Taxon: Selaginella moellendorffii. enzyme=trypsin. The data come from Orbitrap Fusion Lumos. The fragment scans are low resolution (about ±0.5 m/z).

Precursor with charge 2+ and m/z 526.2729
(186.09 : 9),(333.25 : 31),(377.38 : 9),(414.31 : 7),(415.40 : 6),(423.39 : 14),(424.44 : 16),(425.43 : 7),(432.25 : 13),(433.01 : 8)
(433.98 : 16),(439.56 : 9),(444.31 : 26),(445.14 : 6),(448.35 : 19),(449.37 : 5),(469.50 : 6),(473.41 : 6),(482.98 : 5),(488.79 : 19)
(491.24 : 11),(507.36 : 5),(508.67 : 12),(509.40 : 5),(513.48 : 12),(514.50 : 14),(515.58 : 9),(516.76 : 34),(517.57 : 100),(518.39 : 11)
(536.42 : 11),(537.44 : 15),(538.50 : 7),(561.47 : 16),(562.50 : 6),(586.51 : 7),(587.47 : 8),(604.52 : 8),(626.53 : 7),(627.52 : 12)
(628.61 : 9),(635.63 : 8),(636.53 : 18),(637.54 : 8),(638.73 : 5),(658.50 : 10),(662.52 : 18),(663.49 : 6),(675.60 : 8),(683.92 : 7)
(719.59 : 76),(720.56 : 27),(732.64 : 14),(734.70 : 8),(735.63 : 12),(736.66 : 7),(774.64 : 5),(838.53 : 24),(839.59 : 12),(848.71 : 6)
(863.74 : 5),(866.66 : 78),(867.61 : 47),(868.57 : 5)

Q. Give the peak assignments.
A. 377.38 y3, 448.35 y4, 561.47 y5, 662.52 y6, 719.59 y7, 866.66 y8, 433.98 y8^2, 469.50 y9^2, 186.09 b2, 333.25 b3, 491.24 b5, 604.52 b6, 675.60 b7, 848.71 y8-H2O, 473.41 b5-H2O, 586.51 b6-H2O, 587.47 b6-NH3, 658.50 b7-NH3, 517.57 p-H2O^2, 449.37 y4+i, 562.50 y5+i, 663.49 y6+i, 720.56 y7+i, 867.61 y8+i

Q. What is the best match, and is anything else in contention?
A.
1. NAFGTLAMAR	0.99

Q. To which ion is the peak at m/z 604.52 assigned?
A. m/z: 604.52 | Ion: b6 | Description: the first 6 residues (NAFGTL), charge 1+

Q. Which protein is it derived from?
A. peptidylprolyl isomerase (SELMODRAFT_413851, D8RQF0), residues 613 to 622.

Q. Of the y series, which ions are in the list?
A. y3, y4, y5, y6, y7, y8 and y9.

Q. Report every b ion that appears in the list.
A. b2, b3, b5, b6 and b7.